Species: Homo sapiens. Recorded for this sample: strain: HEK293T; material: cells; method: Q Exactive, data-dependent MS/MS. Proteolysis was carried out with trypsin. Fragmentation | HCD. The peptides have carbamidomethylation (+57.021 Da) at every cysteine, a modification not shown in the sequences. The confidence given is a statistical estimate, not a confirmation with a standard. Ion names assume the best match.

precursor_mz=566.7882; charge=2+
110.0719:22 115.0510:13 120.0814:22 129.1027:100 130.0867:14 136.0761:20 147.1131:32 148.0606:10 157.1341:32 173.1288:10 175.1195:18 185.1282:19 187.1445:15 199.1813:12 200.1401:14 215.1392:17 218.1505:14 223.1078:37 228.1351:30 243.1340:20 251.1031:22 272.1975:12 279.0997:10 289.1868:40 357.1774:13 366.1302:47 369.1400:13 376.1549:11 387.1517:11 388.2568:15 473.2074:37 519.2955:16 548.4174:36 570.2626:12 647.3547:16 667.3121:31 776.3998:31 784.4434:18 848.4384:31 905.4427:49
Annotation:
| m/z | ion |
|---|---|
| 147.11 | y1 +K |
| 218.15 | y2 +A |
| 289.19 | y3 +A |
| 388.26 | y4 +V |
| 519.30 | y5 +M |
| 647.35 | y6 +Q |
| 776.40 | y7 +E |
| 905.44 | y8 +E |
| 115.05 | b1 +(carb)-A |
| 228.14 | b2 +I |
| 357.18 | b3 +E |
| 129.10 | y1-H2O |
| 130.09 | y1-NH3 |
| 200.14 | a2 |
| 369.14 | internal-EEQ-H2O |
| 387.15 | internal-EEQ |
Best match: (carb)-AIEEQMVAAK (secure)
Elemental formula: C47H81N13O17S | Theoretical neutral mass: 1131.5594 Da | Intensity explained: 45% | Bond coverage: 9 of 9 | Protein match: RNA cytidine acetyltransferase (NAT10, Q9H0A0) | Species: Homo sapiens | Measured neutral mass: 1131.562 Da | Stretches of unproven order: none